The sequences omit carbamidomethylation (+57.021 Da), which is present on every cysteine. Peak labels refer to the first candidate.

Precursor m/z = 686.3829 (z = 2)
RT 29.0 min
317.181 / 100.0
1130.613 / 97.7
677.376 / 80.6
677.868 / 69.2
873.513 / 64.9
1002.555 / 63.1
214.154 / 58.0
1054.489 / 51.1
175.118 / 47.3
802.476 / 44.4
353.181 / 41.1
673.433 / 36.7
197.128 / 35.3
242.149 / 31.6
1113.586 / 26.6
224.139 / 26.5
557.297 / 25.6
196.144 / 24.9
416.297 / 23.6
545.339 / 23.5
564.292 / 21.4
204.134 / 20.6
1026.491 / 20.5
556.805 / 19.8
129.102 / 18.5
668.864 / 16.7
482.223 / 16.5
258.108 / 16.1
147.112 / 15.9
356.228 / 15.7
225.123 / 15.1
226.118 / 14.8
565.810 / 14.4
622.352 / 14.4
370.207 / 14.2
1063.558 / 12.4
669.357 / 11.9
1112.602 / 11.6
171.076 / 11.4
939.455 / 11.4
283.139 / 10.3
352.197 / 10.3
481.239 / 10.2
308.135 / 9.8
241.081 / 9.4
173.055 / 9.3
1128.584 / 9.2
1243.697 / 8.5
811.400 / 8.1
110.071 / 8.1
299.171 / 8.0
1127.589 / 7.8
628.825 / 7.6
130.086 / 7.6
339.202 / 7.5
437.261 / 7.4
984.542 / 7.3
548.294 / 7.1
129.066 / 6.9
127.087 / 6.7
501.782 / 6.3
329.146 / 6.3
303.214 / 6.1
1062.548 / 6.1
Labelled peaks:
mz,ion
1130.613,y9
677.376,p-H2O++
677.868,p-NH3++
873.513,y7
1002.555,y8
214.154,a2
175.118,y1
802.476,y6
353.181,b3-NH3
673.433,y5
242.149,b2
1113.586,y9-NH3
224.139,b2-H2O
557.297,y9-NH3++
416.297,y3
545.339,y4
556.805,y9-H2O++
482.223,b4-NH3
258.108,int(QE)
225.123,b2-NH3
565.810,y9++
622.352,y10++
370.207,b3
1112.602,y9-H2O
352.197,b3-H2O
481.239,b4-H2O
1243.697,y10
437.261,y7++
984.542,y8-H2O
501.782,y8++
329.146,int(QEA)
303.214,y2
Match: QLQEAEKELKR
Probability correct: 99%
Modifications: none; Elemental formula: C58H102N18O20; Precursor error: -0.4 ppm; Bond coverage: 10 of 10; Taxon: Homo sapiens; Measured neutral mass: 1370.751 Da

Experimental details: Sample origin: Homo sapiens. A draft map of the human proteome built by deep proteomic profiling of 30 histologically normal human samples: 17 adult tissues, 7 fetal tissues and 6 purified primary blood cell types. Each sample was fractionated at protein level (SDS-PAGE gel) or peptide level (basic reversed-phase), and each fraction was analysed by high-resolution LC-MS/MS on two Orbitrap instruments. The sample: clinical group: histologically normal; time: adult; material: gallbladder; extract: basic reversed-phase peptide fractionation; method: basic reversed-phase fractionation, LTQ Orbitrap Elite; fraction: 16. The proteins were cleaved with trypsin. Fragmentation by HCD.